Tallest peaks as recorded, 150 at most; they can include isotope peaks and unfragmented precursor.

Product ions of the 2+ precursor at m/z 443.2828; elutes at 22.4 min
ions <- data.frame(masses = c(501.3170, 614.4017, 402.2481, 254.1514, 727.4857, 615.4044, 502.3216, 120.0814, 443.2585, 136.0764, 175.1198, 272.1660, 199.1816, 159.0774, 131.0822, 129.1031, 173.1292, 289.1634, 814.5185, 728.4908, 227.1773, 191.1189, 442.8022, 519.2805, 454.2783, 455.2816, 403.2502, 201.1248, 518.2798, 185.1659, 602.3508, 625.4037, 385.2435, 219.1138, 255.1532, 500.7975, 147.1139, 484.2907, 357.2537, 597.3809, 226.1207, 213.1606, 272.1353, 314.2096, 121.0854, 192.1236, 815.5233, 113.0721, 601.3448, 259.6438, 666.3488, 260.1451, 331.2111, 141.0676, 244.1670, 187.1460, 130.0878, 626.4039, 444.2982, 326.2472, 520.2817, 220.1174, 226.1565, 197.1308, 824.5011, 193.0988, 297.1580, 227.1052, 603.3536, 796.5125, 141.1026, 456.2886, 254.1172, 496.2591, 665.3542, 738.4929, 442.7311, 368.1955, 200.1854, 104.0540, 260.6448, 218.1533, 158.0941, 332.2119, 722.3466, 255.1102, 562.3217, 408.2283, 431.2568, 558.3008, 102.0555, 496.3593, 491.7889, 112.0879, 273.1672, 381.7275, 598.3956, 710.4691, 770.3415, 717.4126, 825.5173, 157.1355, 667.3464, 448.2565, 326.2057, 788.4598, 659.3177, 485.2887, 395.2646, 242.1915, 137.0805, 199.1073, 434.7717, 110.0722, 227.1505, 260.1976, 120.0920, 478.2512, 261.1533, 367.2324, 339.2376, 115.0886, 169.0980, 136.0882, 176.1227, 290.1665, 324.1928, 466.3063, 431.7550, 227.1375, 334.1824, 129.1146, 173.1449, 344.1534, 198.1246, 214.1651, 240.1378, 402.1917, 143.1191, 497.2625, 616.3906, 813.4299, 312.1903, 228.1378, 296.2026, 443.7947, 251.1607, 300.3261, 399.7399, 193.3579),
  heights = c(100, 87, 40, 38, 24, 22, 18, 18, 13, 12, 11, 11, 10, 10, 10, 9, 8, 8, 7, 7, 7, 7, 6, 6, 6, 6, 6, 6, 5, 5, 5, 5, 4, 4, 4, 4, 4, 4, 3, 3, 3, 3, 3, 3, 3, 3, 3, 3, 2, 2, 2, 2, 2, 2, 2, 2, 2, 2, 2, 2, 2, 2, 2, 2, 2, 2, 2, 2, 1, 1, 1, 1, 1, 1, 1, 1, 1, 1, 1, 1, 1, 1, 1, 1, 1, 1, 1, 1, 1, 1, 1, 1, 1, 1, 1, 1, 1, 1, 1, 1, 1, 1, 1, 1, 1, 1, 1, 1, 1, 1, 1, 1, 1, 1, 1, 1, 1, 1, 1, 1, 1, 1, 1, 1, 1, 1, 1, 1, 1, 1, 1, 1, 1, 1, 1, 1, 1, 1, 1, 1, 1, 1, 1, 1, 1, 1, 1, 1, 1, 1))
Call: ASLLVLNR (firm, 99%)
Error: +7.6 ppm | Protein: Ribosome-binding factor A (rbfA, A0A8S0XZP9) | Position in protein: 62-69 | Taxon: Acididesulfobacillus acetoxydans | Measured neutral mass: 884.551 Da
Matched peaks: 112.0879 Imm-R-NH3 | 129.1146 Imm-R | 131.0822 a2 | 141.0676 b2-H2O | 158.0941 y1-NH3 | 159.0774 b2 | 173.1292 int(SL-CO) | 175.1198 y1 | 176.1227 y1 isotope | 185.1659 int(LV-CO) | 199.1816 int(LL-CO) | 200.1854 int(LL-CO) isotope | 201.1248 int(SL) | 213.1606 int(LV) | 214.1651 int(LV) isotope | 227.1773 int(LL) | 244.1670 a3 | 251.1607 y4++ | 254.1514 b3-H2O | 255.1532 b3-H2O isotope | 272.1353 y2-NH3 | 289.1634 y2 | 290.1665 y2 isotope | 314.2096 int(SLL) | 326.2472 int(LLV) | 357.2537 a4 | 367.2324 b4-H2O | 385.2435 b4 | 402.2481 y3 | 403.2502 y3 isotope | 434.7717 precursor-NH3++ | 466.3063 b5-H2O | 484.2907 y4-NH3 | 501.3170 y4 | 502.3216 y4 isotope | 597.3809 y5-NH3 | 614.4017 y5 | 615.4044 y5 isotope | 727.4857 y6 | 728.4908 y6 isotope | 796.5125 y7-H2O | 814.5185 y7 | 815.5233 y7 isotope

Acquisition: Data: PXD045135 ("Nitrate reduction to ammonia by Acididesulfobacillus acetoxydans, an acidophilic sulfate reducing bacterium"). Source species: Acididesulfobacillus acetoxydans. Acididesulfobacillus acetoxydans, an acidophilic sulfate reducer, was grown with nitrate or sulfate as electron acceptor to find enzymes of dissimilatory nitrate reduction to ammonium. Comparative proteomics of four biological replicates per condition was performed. Experimental condition: strain: DSM 29876; material: cells; medium: anoxic basal medium with glycerol and yeast extract; time: mid-exponential phase; treatment: sulfate as electron acceptor (20 mM sulfate). The protein sample was treated with trypsin for digestion. The spectra come from Orbitrap Exploris 480, and fragmentation was by HCD.